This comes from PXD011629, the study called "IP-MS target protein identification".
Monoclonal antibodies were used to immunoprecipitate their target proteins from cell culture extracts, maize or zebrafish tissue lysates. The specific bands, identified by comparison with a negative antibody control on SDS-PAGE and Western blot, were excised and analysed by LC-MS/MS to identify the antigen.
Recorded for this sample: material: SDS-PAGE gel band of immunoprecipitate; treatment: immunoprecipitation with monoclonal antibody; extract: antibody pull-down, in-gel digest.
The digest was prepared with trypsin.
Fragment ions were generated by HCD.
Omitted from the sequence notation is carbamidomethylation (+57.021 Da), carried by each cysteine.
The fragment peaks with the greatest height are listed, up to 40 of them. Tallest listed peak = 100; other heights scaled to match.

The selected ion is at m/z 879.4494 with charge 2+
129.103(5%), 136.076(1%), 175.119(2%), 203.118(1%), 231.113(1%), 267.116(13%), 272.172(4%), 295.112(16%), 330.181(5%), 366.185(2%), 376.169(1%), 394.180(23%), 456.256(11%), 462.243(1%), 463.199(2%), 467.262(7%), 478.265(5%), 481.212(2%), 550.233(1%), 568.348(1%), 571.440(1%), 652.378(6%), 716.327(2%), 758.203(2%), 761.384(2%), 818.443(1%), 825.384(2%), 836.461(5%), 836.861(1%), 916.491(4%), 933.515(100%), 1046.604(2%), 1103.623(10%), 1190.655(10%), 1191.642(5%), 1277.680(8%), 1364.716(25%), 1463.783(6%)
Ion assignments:
mz,ion
175.119,y1 +R
272.172,y2 +P
456.256,y4 +PS
652.378,y6 +PV
836.461,y8 +PS
933.515,y9 +P
467.262,y9++
1046.604,y10 +L
1103.623,y11 +G
1190.655,y12 +S
1277.680,y13 +S
1364.716,y14 +S
1463.783,y15 +V
295.112,b2 +M(ox)F
394.180,b3 +V
481.212,b4 +S
825.384,b8
916.491,y9-NH3
231.113,b2-CH4SO
330.181,b3-CH4SO
376.169,b3-H2O
463.199,b4-H2O
550.233,b5-H2O
761.384,b8-CH4SO
267.116,a2
366.185,a3
478.265,internal PPSPV
Sequence: M(ox)FVSSSGLPPSPVPSPR [99%]
Intensity explained: 92%
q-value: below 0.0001